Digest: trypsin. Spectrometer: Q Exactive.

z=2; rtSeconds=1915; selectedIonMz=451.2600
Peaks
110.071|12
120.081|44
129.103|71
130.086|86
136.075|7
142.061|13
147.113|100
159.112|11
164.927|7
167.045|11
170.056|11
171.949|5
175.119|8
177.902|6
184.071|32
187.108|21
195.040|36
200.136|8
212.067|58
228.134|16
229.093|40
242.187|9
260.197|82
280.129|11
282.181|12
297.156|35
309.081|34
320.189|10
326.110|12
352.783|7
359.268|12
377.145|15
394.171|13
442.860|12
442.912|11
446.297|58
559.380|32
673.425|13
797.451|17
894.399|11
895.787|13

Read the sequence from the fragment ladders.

Since the precursor at m/z 451.2600 has charge 2+, its neutral mass is 900.505 Da.

From a start of water plus a proton (19.018), the y ions read from the C-terminal end:
y1 147.113: +128.095 = K
y2 260.197: +113.084 = L/I
y3 359.268: +99.071 = V
y4 446.297: +87.029 = S
y5 559.380: +113.083 = L/I
y6 673.425: +114.045 = N
Last y ion to MH+: 228.09 = a gap consistent with M + P, or N + N

The steps fix [gap 228.09]NLSVLK, where a mass stands for residues that they leave open. Leu and Ile weigh the same, so both are written L.

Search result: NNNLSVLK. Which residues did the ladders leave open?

NN weighs 228.086, for the gap of 228.09.
Its calculated mass is 900.503 Da, and the precursor gives 900.505.

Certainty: 0.99
Marked peaks: 147.113: y1; 260.197: y2; 359.268: y3; 446.297: y4; 559.380: y5; 673.425: y6; 229.093: b2; 129.103: y1-H2O; 130.086: y1-NH3; 242.187: y2-H2O; 212.067: b2-NH3; 326.110: b3-NH3; 159.112: internal SV-CO; 187.108: internal SV; 228.134: internal NL